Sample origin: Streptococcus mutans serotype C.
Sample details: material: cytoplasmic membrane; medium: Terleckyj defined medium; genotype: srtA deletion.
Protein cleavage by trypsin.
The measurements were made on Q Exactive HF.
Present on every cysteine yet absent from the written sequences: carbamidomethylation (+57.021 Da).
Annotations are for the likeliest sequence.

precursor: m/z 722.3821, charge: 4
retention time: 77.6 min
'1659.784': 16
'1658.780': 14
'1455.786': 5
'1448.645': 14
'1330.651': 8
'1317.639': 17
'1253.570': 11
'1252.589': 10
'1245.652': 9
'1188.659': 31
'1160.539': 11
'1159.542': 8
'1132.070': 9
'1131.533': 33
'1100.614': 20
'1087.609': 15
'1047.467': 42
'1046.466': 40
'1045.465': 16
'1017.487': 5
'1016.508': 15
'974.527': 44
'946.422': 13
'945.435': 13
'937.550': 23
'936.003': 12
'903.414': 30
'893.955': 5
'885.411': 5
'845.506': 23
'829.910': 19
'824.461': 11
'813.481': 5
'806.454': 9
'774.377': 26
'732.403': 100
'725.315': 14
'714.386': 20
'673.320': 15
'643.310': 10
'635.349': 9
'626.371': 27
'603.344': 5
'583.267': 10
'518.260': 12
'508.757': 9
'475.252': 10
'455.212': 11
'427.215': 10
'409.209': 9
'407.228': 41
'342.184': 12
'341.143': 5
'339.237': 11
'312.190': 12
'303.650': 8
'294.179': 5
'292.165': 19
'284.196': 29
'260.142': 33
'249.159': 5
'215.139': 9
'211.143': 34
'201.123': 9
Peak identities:
- 407.23: y3
- 673.32: y5
- 774.38: y6
- 903.41: y7
- 1016.51: y8
- 508.76: y8++
- 1131.53: y9
- 1317.64: y11
- 1448.65: y12
- 1658.78: y14
- 829.91: y14++
- 893.96: y15++
- 626.37: b6
- 824.46: b8
- 937.55: b9
- 1100.61: b10
- 936.00: b17++
- 292.17: y2-H2O
- 518.26: y4-H2O
- 885.41: y7-H2O
- 806.45: b8-H2O
- 260.14: a3
- 294.18: int IPT-H2O
- 312.19: int IPT
- 339.24: int KPI
- 342.18: int PLM
- 475.25: int PTLY
- 603.34: int PTLYK
- 643.31: int PLMSVD
- 1659.78: y14 isotope
Plausible peptides:
1. GVMKPIPTLYKPLMSVDIETHEPYK, probability 99%
Molecular formula: C133H212N30O37S2
Precursor mass error: -2.7 ppm
Matched intensity: 45%
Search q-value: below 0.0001
Protein: Chorismate synthase (aroC, Q8DUW1)
Residues: 308-332
Organism: Streptococcus mutans
Observed mass: 2885.499 Da
Order not fixed by the main ion series: G1-I6, P7-T8, P12-L13, S15-V16, H21-E22, P23-K25